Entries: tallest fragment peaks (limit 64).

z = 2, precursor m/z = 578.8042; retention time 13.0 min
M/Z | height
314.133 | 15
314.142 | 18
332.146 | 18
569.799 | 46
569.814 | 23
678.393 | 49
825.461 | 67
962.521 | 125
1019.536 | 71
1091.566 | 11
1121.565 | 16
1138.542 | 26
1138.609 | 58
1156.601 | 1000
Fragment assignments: 678.393 y5 | 825.461 y6 +F | 962.521 y7 +H | 1019.536 y8 +G | 332.146 b3 +HGH | 314.133 b3-H2O | 569.799 precursor-H2O^2 | 1156.601 precursor
Top candidate: HGHFVYIQR - 99%
Formula: C54H77N17O12; Calculated monoisotopic mass: 1155.5938 Da; Matched intensity: 90%; Backbone bonds with an ion: 4 of 8; Protein: Sushi domain-containing protein (G3N0S9); Residues: 35-43; Species: Bos taurus; Observed mass: 1155.594 Da; Order not shown by the fragments: V5-R9

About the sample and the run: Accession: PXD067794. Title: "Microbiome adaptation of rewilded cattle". This sample is of Bos taurus origin. Experimental condition: material: feces; setting: rewilded free-ranging herd, forest and coastal foraging; extract: microbial cell protein, in-gel tryptic digest. Enzyme: trypsin. Note that the instrument was timsTOF Pro.